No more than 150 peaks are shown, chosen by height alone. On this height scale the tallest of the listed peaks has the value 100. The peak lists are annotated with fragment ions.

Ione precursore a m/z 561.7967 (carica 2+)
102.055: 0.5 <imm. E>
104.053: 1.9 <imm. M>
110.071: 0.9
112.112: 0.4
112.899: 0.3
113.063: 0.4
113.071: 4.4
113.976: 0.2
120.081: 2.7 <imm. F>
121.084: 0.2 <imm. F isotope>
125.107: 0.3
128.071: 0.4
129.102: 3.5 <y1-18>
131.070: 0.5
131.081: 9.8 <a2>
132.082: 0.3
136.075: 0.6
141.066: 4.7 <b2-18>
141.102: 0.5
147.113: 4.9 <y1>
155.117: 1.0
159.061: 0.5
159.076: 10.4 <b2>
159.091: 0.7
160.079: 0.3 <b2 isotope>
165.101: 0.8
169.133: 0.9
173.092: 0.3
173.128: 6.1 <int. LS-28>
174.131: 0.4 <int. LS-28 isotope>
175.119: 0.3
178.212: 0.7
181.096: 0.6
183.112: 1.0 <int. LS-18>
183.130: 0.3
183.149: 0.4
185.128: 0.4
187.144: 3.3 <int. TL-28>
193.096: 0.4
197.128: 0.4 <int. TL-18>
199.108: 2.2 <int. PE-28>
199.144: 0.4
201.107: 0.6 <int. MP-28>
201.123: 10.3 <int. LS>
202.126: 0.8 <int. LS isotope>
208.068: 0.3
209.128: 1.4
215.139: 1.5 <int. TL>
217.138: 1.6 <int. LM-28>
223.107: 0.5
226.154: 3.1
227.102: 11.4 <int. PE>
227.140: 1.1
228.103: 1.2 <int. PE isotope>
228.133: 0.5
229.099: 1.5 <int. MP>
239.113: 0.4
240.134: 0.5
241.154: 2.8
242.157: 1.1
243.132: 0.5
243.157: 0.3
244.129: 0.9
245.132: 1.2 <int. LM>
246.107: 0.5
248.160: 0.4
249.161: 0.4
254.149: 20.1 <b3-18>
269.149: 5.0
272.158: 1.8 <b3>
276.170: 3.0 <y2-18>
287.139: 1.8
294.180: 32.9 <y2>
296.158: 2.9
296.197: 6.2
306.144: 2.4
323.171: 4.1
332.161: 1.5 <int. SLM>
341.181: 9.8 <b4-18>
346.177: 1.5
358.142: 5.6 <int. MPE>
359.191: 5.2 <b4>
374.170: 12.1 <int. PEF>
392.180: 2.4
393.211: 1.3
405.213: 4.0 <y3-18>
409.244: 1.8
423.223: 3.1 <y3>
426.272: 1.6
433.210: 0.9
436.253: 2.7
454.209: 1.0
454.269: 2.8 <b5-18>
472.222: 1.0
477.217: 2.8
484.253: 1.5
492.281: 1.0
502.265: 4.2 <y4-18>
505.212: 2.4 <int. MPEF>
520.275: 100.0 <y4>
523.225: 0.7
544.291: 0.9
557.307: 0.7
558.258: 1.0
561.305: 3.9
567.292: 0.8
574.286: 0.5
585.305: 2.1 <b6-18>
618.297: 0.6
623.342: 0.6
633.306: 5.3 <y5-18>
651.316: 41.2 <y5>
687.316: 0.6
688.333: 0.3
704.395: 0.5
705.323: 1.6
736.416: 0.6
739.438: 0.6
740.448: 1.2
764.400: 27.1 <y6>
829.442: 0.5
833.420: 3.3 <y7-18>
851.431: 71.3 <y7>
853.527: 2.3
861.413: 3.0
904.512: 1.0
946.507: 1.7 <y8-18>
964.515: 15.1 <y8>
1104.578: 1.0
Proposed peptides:
* GTLSLMPEFK (prob. 0.99)
Elemental formula: C51H83N11O15S | Theoretical neutral mass: 1121.5791 Da | Cleavages seen: 8 of 9 | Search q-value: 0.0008 | Measured neutral mass: 1121.579 Da | Order taken from the database: G1-T2

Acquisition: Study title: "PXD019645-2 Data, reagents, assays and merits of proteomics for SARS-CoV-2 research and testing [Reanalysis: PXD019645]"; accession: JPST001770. Protease for the digest: trypsin. The experiment used Orbitrap Fusion Lumos as its mass spectrometer.